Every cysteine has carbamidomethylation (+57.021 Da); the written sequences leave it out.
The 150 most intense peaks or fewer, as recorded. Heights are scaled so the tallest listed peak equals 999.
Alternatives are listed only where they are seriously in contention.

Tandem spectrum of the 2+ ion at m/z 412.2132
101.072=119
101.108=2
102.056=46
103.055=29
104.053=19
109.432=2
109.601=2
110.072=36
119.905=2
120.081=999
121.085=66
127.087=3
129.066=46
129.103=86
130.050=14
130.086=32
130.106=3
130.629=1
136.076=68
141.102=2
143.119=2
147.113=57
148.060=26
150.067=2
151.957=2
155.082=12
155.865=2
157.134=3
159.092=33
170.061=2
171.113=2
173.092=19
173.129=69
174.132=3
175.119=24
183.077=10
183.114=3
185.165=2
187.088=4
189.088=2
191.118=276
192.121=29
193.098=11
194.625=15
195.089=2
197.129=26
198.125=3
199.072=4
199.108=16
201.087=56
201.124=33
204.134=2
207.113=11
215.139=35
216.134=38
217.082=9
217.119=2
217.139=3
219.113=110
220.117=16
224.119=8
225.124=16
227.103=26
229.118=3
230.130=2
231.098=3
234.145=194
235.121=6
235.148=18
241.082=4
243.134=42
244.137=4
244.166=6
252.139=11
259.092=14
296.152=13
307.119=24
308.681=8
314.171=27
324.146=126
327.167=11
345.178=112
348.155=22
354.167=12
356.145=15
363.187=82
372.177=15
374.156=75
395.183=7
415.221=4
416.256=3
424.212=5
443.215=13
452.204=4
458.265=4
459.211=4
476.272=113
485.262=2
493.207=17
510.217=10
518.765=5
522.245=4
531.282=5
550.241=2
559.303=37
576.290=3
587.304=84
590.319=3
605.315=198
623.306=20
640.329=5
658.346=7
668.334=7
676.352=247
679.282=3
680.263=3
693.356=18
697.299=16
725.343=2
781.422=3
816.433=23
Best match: FAEIESK, probability 99%
Modifications: none
Error: -0.6 ppm
Share of listed intensity explained: 72%
Precursor neutral mass: 822.412 Da
Order taken from the database: none
Peak assignments: 101.108 = imm. K, 102.056 = imm. E, 120.081 = imm. F, 121.085 = imm. F isotope, 129.103 = y1-H2O, 130.086 = y1-NH3, 130.106 = y1-H2O isotope, 147.113 = y1, 173.092 = internal AE-CO, 183.077 = internal AE-H2O, 189.088 = internal ES-CO, 191.118 = a2, 192.121 = a2 isotope, 199.072 = internal ES-H2O, 201.087 = internal AE, 215.139 = internal EI-CO, 216.134 = y2-H2O, 217.082 = internal ES, 217.119 = y2-NH3, 217.139 = y2-H2O isotope, 219.113 = b2, 220.117 = b2 isotope, 225.124 = internal EI-H2O, 230.130 = y4-NH3++, 234.145 = y2, 235.148 = y2 isotope, 243.134 = internal EI, 244.137 = internal EI isotope, 314.171 = internal AEI, 345.178 = y3-H2O, 348.155 = b3, 354.167 = internal EIE-H2O, 363.187 = y3, 372.177 = internal EIE, 443.215 = internal AEIE, 458.265 = y4-H2O, 459.211 = internal EIES, 476.272 = y4, 587.304 = y5-H2O, 605.315 = y5, 658.346 = y6-H2O, 676.352 = y6

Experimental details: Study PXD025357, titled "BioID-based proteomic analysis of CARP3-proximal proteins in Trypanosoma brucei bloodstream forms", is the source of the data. Sampled organism(s): Trypanosoma brucei. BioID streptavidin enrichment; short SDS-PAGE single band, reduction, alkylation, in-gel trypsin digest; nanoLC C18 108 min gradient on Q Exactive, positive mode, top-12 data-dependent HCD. The sample: material: cells; time: bloodstream form. Proteins were subjected to digestion with trypsin. Instrument: Q Exactive. Charge deconvolution was applied to those fragments whose charge was readable.